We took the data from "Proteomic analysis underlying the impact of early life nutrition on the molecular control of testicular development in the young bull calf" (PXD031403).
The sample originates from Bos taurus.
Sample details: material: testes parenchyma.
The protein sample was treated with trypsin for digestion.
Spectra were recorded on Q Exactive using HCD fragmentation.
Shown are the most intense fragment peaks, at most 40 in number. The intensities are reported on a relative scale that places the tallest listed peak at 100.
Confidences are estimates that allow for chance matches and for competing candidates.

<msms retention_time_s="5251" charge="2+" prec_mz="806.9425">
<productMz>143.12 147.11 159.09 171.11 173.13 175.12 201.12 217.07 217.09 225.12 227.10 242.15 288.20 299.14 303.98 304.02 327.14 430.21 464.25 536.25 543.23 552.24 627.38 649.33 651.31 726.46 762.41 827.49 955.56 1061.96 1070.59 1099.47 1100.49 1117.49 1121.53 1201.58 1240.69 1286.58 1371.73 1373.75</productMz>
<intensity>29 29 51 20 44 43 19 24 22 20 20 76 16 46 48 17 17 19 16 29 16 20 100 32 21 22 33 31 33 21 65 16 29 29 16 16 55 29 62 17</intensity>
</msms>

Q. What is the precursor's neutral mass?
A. The value is 1611.870 Da, the product of (m/z − 1.00728) and 2.

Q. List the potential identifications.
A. IQMGIDQTVPLLER, 0.99

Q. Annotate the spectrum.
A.
y1+: 175.12
y5+: 627.38
y6+: 726.46
y8+: 955.56
y9+: 1070.59
y11+: 1240.69
y12+: 1371.73
b2+: 242.15
b4+: 430.21
b2-NH3+: 225.12
int. GI-CO: 143.12
int. GI: 171.11
int. TV-CO: 173.13
int. TV: 201.12

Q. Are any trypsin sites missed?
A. Count: 0.